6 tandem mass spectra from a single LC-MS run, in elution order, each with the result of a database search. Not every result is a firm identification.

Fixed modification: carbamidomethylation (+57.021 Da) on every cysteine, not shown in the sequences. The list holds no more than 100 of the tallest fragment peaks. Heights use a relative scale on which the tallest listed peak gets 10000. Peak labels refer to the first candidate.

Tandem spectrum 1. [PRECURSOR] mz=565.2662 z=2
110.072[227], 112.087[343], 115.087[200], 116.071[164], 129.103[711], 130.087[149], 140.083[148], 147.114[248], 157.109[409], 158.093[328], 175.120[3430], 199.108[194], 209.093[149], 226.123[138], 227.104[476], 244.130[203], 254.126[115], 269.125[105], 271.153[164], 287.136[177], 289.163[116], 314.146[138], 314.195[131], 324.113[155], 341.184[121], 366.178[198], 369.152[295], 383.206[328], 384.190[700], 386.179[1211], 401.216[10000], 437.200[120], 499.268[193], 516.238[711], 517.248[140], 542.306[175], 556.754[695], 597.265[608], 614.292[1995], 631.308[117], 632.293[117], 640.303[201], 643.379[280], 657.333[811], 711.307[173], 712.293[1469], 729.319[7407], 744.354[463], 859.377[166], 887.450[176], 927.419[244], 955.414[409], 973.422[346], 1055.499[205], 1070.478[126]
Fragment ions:
175.120	y1
401.216	y3
516.238	y4
744.354	y6
859.377	y7
973.422	y8
271.153	b2
386.179	b3
499.268	b4
614.292	b5
729.319	b6
955.414	b8
157.109	y1-18
158.093	y1-17
287.136	y2-17
383.206	y3-18
384.190	y3-17
254.126	b2-17
369.152	b3-17
597.265	b5-17
711.307	b6-18
712.293	b6-17
927.419	a8
556.754	parent-17^2+
199.108	int(PE-28)
209.093	int(PE-18)
227.104	int(PE)
112.087	immonium R-17
Proposed peptides: {"RNDLDDPER": "high"}
Elemental formula: C44H72N16O19
Precursor error: +1.7 ppm
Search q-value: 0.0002
From protein: Splicing factor 3B subunit 3 (SF3B3, Q15393)
Species: Homo sapiens
Residues the ladder does not order: P7-E8

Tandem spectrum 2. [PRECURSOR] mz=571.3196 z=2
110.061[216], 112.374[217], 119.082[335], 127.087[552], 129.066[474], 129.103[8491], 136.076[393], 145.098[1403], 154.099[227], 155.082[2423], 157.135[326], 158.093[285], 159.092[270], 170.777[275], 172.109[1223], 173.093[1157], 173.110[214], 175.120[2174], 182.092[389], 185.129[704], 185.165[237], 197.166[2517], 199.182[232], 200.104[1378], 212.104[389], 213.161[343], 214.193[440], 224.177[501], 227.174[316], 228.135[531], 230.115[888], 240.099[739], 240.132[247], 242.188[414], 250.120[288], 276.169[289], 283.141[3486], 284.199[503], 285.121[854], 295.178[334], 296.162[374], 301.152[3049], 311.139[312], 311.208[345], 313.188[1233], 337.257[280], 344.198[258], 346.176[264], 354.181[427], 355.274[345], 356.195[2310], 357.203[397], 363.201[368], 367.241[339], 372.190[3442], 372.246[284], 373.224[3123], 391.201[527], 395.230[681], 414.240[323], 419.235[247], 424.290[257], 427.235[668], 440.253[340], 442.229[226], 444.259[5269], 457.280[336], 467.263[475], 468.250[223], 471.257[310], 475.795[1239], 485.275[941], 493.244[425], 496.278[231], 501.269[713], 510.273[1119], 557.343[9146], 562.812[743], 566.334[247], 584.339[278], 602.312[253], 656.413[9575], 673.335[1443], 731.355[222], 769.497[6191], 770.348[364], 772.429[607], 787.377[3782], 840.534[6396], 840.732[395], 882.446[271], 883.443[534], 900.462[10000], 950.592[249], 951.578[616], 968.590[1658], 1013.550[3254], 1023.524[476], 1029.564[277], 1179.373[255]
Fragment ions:
175.120	y1
276.169	y2
363.201	y3
510.273	y4
673.335	y5
787.377	y6
900.462	y7
1013.550	y8
242.188	b2
355.274	b3
158.093	y1-17
346.176	y3-17
493.244	y4-17
770.348	y6-17
882.446	y7-18
883.443	y7-17
224.177	b2-18
214.193	a2
562.812	parent-17^2+
391.201	int(LNY)
136.076	immonium Y
Proposed peptides: {"KILNYFSTR": "fairly high"}
Elemental formula: C53H84N14O14
Precursor error: -3.9 ppm
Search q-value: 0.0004
From protein: Triacylglycerol hydrolase DDHD2 (DDHD2, O94830)
Species: Homo sapiens
Residues the ladder does not order: none
Probably mixed in: ATQALVLAPTR (2+), giving b2 173.093, b3 301.152, b4 372.190, y3 373.224, y4 444.259, b5 485.275, y5 557.343, y6 656.413, y7 769.497, y8 840.534, y9 968.590

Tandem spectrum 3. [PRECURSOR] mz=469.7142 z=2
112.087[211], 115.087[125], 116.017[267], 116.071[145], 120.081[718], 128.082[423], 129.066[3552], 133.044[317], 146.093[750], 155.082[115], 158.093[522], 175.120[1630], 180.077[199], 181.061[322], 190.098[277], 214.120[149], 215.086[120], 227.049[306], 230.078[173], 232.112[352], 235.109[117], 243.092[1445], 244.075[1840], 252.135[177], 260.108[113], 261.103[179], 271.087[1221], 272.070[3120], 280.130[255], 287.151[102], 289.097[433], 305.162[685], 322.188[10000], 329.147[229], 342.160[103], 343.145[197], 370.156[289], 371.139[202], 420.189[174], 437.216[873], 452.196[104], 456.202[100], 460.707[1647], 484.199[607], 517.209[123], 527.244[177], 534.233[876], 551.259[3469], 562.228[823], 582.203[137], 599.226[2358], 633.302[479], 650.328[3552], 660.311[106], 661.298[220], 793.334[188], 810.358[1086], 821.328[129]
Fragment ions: none
Proposed peptides: none found

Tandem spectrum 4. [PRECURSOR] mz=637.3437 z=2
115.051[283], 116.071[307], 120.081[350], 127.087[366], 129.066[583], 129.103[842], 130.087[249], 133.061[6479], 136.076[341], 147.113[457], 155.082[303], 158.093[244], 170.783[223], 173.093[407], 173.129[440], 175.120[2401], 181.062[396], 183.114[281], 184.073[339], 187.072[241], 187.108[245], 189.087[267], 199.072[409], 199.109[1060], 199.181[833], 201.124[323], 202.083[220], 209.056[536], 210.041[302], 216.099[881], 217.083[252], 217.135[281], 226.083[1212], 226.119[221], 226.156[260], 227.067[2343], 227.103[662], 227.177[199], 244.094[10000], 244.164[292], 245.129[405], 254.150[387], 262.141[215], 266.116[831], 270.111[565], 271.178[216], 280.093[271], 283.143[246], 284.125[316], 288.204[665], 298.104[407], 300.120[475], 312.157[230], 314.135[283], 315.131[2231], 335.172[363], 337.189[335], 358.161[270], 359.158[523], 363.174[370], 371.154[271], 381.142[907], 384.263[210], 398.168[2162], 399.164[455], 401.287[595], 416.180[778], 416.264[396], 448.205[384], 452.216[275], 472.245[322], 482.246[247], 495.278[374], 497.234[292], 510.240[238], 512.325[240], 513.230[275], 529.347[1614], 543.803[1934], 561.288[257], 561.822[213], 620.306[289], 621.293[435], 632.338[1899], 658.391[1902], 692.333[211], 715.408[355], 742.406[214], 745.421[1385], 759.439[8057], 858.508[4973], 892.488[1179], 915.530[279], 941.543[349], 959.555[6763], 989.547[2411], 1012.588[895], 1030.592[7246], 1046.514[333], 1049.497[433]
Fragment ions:
175.120	y1
288.204	y2
401.287	y3
529.347	y4
658.391	y5
759.439	y6
858.508	y7
959.555	y8
1030.592	y9
244.094	b2
315.131	b3
416.180	b4
158.093	y1-17
271.178	y2-17
384.263	y3-17
512.325	y4-17
742.406	y6-17
941.543	y8-18
1012.588	y9-18
226.083	b2-18
227.067	b2-17
298.104	b3-17
398.168	b4-18
497.234	b5-18
216.099	a2
155.082	int(AT-18)
173.093	int(AT)
173.129	int(TV-28)
183.114	int(TV-18)
199.181	int(LL-28)
201.124	int(TV)
227.177	int(LL)
359.158	int(TEQ)
472.245	int(TEQL)
Proposed peptides: {"DQATVTEQLLR": "high"}
Elemental formula: C53H92N16O20
Precursor error: +4.3 ppm
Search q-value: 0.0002
From protein: Dehydrodolichyl diphosphate synthase complex subunit DHDDS (DHDDS, Q86SQ9)
Species: Homo sapiens
Residues the ladder does not order: D1-Q2
Probably mixed in: EGPPFISEAAVR (2+), giving b2 187.072, b3 284.125, y4 416.264, y6 632.338, y7 745.421, y8 892.488, y9 989.547

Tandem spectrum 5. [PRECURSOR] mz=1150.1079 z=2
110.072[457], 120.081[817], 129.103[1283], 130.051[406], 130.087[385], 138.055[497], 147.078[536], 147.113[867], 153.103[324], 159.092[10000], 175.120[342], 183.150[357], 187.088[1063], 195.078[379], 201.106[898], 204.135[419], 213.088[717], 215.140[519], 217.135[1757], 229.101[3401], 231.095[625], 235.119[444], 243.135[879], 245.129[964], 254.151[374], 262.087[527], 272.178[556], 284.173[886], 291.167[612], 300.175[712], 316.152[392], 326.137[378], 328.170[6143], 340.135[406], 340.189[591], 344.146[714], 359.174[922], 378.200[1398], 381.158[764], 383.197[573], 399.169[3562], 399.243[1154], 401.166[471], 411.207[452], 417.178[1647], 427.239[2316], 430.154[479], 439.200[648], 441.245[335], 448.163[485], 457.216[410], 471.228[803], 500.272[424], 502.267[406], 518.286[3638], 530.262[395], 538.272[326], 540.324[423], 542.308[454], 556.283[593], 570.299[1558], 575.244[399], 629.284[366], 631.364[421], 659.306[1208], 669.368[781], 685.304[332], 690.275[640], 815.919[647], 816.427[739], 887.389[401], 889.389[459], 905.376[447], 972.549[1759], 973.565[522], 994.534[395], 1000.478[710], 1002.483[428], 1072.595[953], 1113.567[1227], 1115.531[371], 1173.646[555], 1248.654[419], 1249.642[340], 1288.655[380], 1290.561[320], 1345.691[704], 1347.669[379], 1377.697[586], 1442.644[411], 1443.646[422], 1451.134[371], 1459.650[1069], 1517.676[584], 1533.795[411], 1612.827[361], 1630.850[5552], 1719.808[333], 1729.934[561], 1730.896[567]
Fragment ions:
147.113	y1
284.173	y2
518.286	y4
972.549	y8
1248.654	y10
1377.697	y11
1533.795	y13
1630.850	y14
243.135	b2
340.189	b3
471.228	b4
570.299	b5
669.368	b6
129.103	y1-18
130.087	y1-17
500.272	y4-18
1612.827	y14-18
215.140	a2
254.151	int(VPG)
328.170	int(PMV)
383.197	int(PGVE)
427.239	int(PMVV)
457.216	int(EPMV)
530.262	int(PGVEF)
659.306	int(PGVEFE)
110.072	immonium H
120.081	immonium F
Proposed peptides: {"IEPMVVPGVEFEPMLIPHHK": "high"}
Elemental formula: C107H167N25O27S2
Precursor error: +4.7 ppm
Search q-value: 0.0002
From protein: Triacylglycerol hydrolase DDHD2 (DDHD2, O94830)
Species: Homo sapiens
Residues the ladder does not order: I1-E2, G8-V9, F11-E12, P13-I16, P17-H18

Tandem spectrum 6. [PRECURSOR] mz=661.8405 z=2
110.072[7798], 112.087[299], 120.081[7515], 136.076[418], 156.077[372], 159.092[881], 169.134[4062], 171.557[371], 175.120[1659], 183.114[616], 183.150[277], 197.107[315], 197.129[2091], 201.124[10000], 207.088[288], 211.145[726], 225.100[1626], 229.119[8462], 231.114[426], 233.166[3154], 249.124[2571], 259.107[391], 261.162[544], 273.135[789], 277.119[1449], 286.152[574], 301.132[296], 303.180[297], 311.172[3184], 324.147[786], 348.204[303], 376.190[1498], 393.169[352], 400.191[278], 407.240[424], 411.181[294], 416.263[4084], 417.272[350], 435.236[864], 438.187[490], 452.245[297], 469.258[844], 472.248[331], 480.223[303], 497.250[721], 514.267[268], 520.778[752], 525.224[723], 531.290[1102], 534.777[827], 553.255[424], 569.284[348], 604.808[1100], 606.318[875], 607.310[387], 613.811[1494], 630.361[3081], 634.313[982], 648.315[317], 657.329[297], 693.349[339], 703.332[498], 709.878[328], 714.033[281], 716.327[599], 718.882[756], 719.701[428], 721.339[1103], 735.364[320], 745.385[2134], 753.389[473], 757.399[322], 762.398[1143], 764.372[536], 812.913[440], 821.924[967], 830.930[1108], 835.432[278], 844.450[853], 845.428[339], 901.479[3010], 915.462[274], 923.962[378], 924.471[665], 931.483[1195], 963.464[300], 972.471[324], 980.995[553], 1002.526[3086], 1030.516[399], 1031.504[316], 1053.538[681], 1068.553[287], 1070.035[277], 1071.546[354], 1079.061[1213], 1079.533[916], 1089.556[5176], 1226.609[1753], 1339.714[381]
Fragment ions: none
Proposed peptides: none found
Seems to contain ions of: VEFLPVNWHSPLHSTGVDVDLQR (4+), giving y1 175.120, b2 229.119, y2 303.180, y3 416.263, y4 531.290, y5 630.361, y6 745.385, y7 844.450, y8 901.479, y9 1002.526, y10 1089.556, y11 1226.609

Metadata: The biological source of the sample is Homo sapiens. The study sought to define the protein interaction partners of DDHD2, whose mutation causes spastic paraplegia type 54. FLAG-tagged DDHD2 was transiently expressed in 293T cells treated with oleic acid, immunoprecipitated with anti-FLAG beads, and the co-purified proteins were identified by mass spectrometry. Sample conditions: strain: 293T; material: cell lysate; genotype: FLAG-DDHD2 overexpression; treatment: oleic acid; extract: anti-FLAG immunoprecipitation. The digesting enzyme was trypsin. Spectra from Orbitrap Fusion Lumos, fragmentation method HCD.